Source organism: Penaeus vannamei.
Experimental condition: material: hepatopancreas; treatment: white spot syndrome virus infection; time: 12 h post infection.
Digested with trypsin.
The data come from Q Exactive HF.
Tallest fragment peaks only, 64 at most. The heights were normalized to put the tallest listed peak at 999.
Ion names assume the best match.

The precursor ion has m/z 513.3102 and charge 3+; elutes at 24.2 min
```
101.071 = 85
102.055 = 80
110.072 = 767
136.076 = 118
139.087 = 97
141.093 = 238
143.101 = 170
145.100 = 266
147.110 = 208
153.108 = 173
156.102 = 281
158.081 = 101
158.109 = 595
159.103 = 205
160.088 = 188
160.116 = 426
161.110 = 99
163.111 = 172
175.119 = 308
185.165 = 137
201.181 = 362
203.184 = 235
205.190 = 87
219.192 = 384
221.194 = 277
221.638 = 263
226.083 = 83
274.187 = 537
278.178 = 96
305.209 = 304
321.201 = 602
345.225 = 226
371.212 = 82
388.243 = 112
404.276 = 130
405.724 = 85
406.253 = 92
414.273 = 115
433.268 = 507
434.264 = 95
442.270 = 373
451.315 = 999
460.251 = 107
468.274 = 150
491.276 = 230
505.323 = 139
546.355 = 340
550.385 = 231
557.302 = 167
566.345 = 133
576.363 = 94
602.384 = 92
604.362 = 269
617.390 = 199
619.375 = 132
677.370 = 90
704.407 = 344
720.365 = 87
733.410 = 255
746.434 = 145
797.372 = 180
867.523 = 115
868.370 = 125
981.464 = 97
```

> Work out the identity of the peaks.
101.071 -> imm(Q) | 102.055 -> imm(E) | 305.209 -> tag ion | 433.268 -> b1+ | 451.315 -> y1+ | 546.355 -> b2+ | 550.385 -> y2+ | 617.390 -> b3+ | 746.434 -> b4+

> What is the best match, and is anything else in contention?
[iTRAQ8plex]-QLAENQVK[iTRAQ8plex], very high

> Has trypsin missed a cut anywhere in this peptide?
No, none.

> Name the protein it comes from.
protein-serine/threonine phosphatase (C7M84_023781, A0A3R7SZH9), residues 16 to 23.